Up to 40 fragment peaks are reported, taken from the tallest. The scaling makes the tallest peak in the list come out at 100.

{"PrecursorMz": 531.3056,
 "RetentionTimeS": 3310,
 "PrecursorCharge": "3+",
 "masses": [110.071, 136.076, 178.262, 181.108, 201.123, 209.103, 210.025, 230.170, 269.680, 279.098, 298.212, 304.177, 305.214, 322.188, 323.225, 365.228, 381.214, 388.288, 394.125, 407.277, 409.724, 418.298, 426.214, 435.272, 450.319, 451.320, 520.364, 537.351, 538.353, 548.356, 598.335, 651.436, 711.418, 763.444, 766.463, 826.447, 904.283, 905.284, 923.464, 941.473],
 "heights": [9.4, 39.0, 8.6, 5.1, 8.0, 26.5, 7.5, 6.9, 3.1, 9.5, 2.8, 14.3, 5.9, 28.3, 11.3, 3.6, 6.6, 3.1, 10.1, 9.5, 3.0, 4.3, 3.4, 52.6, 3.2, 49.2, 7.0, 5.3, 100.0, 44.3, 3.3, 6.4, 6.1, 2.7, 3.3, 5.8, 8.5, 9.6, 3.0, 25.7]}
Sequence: HALIIYDDLSK(tmtpro) (99%)
Mass error: +0.5 ppm
Share of listed intensity explained: 84%
Backbone bonds with an ion: 9 of 10
Order not fixed by the main ion series: H1-A2
Annotation:
538.353	y2+
435.272	b4+
451.320	y1+
548.356	b5+
136.076	immonium Y
322.188	b3+
209.103	b2+
941.473	b8+
304.177	b3-H2O+
394.125	internal YDD
407.277	a4+
279.098	internal YD
110.071	immonium H
201.123	internal LS
520.364	a5+
651.436	y3+
711.418	b6+
305.214	tag ion
826.447	b7+
181.108	a2+
766.463	y4+
269.680	y2++
923.464	b8-H2O+
298.212	internal ALI

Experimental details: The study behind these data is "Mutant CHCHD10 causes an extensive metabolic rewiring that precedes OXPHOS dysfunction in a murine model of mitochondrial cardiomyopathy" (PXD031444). Taxonomy: Mus musculus. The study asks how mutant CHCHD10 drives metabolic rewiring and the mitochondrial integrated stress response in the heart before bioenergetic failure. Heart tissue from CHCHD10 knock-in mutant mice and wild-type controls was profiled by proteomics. Sample conditions: material: heart. The proteins had been digested by trypsin. Note that the data were acquired on Orbitrap Fusion Lumos with HCD fragmentation.